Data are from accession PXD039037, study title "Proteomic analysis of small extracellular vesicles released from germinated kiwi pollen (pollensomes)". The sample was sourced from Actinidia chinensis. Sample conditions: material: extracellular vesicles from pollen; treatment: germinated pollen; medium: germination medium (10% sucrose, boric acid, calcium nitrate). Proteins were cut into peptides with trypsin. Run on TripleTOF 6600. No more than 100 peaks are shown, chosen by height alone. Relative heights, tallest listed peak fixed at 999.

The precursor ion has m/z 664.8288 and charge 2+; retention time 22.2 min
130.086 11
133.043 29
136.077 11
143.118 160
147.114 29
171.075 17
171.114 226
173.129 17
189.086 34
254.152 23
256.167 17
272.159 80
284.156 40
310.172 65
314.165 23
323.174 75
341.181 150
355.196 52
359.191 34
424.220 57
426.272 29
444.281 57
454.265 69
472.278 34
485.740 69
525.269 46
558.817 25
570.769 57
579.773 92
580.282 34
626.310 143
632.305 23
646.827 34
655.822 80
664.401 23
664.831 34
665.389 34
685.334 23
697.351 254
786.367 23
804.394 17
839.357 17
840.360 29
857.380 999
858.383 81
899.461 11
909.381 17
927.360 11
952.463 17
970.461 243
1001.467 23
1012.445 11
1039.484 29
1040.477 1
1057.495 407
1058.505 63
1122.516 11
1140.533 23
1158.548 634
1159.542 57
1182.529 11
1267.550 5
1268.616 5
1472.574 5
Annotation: y7 857.380, y10 1158.548, y9 1057.495, y6 697.351, y8 970.461, b2 171.114, a2 143.118, b4-H2O 341.181, y5 626.310, y10^2+ 579.773, y7 isotope 858.383, b3 272.159, precursor-H2O^2+ 655.822, b5-H2O 454.265, y8^2+ 485.740, y2 310.172, y9 isotope 1058.505, y10 isotope 1159.542, y3 424.220, a5 444.281, y10-H2O^2+ 570.769, y4 525.269, internal TS 189.086, b4 359.191, b5 472.278, precursor^2+ 664.831, immonium C(cam) 133.043, y1 147.114, y7-NH3 840.360, y9-H2O 1039.484, b7-H2O 685.334, b3-H2O 254.152, b6 632.305, b8-H2O 786.367, b10-H2O 1001.467, y10-H2O 1140.533, internal TS-H2O 171.075, b8 804.394, y7-H2O 839.357, y8-H2O 952.463, y1-NH3 130.086, immonium Y 136.077, b11 1182.529
Likeliest peptide: AVTSIC[Carbamidomethyl]ATTNYK
How sure: near certain
Formula: C56H93N15O20S
Precursor mass error: -0.9 ppm
Matched intensity: 90%
Bonds covered: 10 of 11
Protein: Pectinesterase (CEY00_Acc29381, A0A2R6PCU9)
Taxon: Actinidia chinensis